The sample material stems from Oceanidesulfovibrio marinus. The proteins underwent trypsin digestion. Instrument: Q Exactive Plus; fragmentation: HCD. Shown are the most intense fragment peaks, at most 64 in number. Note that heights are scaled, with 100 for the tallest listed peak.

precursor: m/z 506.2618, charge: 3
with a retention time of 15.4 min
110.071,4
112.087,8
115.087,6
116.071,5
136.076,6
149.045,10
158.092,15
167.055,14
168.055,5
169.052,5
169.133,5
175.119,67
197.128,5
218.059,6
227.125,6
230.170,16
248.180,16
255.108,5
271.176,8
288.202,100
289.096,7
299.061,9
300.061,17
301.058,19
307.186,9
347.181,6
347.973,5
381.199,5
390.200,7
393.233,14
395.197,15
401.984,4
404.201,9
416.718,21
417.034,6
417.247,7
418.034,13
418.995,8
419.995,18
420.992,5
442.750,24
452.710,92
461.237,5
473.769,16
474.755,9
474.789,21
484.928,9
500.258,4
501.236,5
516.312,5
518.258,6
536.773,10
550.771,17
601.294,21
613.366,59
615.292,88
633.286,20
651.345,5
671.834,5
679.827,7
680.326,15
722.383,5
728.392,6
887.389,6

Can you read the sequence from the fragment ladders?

Precursor m/z 506.2618, charge 3+, neutral mass 1515.764 Da.

y fragments, read from the C-terminus, starting with one water and one proton (19.018):
y1 175.119: +156.101 = R
y2 288.202: +113.083 = L/I
y3 417.247: +129.045 = E
y4 516.312: +99.065 = V
y5 613.366: +97.054 = P
y6 728.392: +115.026 = D
Last y ion to whole peptide (MH+): 788.38 = a gap, not read here

We read the b series from the N-terminus, starting from a proton (1.007):
b1 390.200: +389.193 = C(+57.02) with the terminal +229.16
b2 461.237: +71.037 = A
b3 518.258: +57.021 = G
b4 633.286: +115.028 = D

Joining the ladders at b 633.286 and y 728.392: 156.10 = R

The spectrum matches (+229.16)-C(+57.02)AGDRDPVEIR, whose calculated mass is 1515.767 Da. Caveat: nothing in these steps tells L from I.

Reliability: very high
Peak identities:
288.202,y2
452.710,b6^2+
615.292,b9^2+
175.119,y1
613.366,y5
442.750,y7^2+
633.286,b4
550.771,b8^2+
230.170,cleaved tag
158.092,y1-NH3
395.197,b5^2+
307.186,y5^2+
112.087,imm R-NH3
271.176,y2-NH3
390.200,b1
417.247,y3
887.389,b6-NH3
518.258,b3
728.392,y6
461.237,b2
671.834,b10^2+
501.236,b7^2+
516.312,y4
197.128,int(PV)
169.133,int(PV-CO)
500.258,y8^2+